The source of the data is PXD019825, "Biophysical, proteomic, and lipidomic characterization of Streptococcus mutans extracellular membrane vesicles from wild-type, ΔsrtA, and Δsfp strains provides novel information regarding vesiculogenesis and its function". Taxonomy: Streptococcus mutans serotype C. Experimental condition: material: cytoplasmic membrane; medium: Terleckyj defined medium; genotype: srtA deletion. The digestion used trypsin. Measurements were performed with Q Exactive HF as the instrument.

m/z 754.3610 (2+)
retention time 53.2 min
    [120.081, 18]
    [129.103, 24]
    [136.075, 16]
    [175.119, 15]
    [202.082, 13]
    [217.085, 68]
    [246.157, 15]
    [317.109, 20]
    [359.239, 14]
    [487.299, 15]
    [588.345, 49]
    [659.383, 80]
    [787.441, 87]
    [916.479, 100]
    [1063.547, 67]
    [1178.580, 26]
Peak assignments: 175.12 is y1 +R | 246.16 is y2 +A | 359.24 is y3 +L | 487.30 is y4 +Q | 588.35 is y5 +T | 659.38 is y6 +A | 787.44 is y7 +Q | 916.48 is y8 +E | 1063.55 is y9 +F | 1178.58 is y10 +D | 202.08 is int(SN) | 317.11 is int(SND) | 120.08 is imm F
What it could be:
- GASNDFEQATQLAR 0.99
Share of listed intensity explained: 83%
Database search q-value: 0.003
Source protein: ATP-dependent zinc metalloprotease FtsH (ftsH, A0AAX1K1F0)
Location: 520-533
Taxon: Streptococcus mutans
Precursor neutral mass: 1506.707 Da
Stretches of unproven order: G1-N4